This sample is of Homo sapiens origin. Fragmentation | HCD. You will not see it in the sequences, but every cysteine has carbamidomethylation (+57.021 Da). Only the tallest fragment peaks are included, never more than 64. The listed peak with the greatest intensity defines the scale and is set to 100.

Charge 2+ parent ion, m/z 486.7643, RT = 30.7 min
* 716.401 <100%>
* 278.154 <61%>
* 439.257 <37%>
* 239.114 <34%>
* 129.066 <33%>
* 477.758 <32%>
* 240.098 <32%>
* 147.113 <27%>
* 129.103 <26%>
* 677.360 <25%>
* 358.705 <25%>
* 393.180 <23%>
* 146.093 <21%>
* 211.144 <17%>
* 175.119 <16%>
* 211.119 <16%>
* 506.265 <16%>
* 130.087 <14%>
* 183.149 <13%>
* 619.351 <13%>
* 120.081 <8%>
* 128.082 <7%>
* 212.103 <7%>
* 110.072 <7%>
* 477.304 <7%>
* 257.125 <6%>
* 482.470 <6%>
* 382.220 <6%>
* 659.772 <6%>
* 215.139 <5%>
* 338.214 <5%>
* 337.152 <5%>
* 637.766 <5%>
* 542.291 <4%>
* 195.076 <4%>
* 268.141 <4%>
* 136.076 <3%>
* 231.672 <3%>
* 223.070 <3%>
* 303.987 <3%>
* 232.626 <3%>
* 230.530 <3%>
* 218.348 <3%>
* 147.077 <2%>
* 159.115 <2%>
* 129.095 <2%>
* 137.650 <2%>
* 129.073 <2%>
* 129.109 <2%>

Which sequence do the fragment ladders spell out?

A precursor at m/z 486.7643 with charge 2+ means a neutral mass of 971.514 Da.

y series (read from the C-terminus; start 19.018, water plus a proton):
y1 147.113: +128.095 = K
y2 278.154: +131.041 = M
y3 393.180: +115.026 = D
y4 506.265: +113.085 = L/I
y5 619.351: +113.086 = L/I
y6 716.401: +97.050 = P
Last y -> MH+ (whole peptide): 256.12 = tentatively Q + Q

Sequence with mass gaps: {256.12}PLLDMK. I and L are not distinguished.

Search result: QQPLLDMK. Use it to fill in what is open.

The gap of 256.12 is QQ, calculated 256.117.
Total: 971.511 Da calculated, 971.514 Da from the precursor.

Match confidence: very high
Assignments: 129.103 y1-H2O, 130.087 y1-NH3, 147.113 y1, 183.149 PL-CO internal, 211.144 PL internal, 239.114 b2-H2O, 240.098 b2-NH3, 257.125 b2, 278.154 y2, 337.152 b3-NH3, 358.705 y6 2+, 393.180 y3, 439.257 PLLD internal, 477.758 parent-H2O 2+, 506.265 y4, 619.351 y5, 677.360 b6-H2O, 716.401 y6